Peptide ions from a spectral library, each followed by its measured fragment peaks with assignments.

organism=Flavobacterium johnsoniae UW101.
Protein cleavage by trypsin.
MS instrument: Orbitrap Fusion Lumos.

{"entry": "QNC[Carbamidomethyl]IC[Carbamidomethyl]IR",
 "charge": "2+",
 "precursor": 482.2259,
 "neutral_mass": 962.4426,
 "peaks": [[101.070,7,"a1"],[110.070,2],[120.080,2],[128.081,2],[129.101,3],[133.042,14,"immonium C(cam)"],[155.117,1],[158.092,3,"y1-NH3"],[175.118,26,"y1"],[179.048,2],[180.076,1],[181.060,7],[197.102,6],[198.086,6],[208.071,5],[209.055,6],[225.097,10,"b2-H2O"],[226.081,15,"b2-NH3"],[229.099,2],[243.108,9,"b2"],[244.165,1],[246.126,11,"internal C[Carbamidomethyl]I-CO"],[271.175,3,"y2-NH3"],[274.121,6,"internal C[Carbamidomethyl]I"],[275.080,1,"internal NC[Carbamidomethyl]"],[278.076,4],[288.202,18,"y2"],[295.102,6],[341.090,5],[352.171,1],[357.132,3],[358.116,4],[361.176,3,"y5^2+"],[363.164,17],[369.085,2],[380.192,2],[385.127,4,"b3-H2O"],[386.111,19,"b3-NH3"],[391.160,3],[403.137,2,"b3"],[408.185,2],[409.152,4],[415.181,2],[431.205,10,"y3-NH3"],[434.150,2,"internal C[Carbamidomethyl]IC[Carbamidomethyl]"],[448.232,100,"y3"],[454.174,7],[458.217,2],[464.708,10],[473.221,51,"precursor-H2O^2+"],[498.211,3,"b4-H2O"],[544.290,1,"y4-NH3"],[561.315,35,"y4"],[567.231,3],[571.299,3],[630.335,2],[658.240,3,"b5-H2O"],[704.319,4,"y5-NH3"],[721.344,44,"y5"],[731.328,1],[801.339,2],[818.360,3,"y6-NH3"],[835.386,17,"y6"],[846.354,7]]}
Confidence in the match: 99%